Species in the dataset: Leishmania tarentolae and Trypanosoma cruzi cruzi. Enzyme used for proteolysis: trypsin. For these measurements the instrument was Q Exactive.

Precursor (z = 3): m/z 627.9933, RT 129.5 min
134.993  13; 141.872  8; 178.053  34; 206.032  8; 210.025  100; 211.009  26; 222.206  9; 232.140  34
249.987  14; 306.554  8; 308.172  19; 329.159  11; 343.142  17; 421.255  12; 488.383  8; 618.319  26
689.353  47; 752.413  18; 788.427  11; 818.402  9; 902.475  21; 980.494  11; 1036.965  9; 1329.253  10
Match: GHLLPSFPMNVASAIDGR (prob. 0.90)
Calculated mass: 1880.9567 Da
Backbone bonds with an ion: 8 of 17
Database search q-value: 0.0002
Observed mass: 1880.958 Da
Matched peaks:
- y7+, 689.353
- y2+, 232.140
- y6+, 618.319
- y9+, 902.475
- b3+, 308.172
- b7+, 752.413
- internal PMN, 343.142
- b4+, 421.255
- b9+, 980.494
- y3-H2O+, 329.159
- y8+, 788.427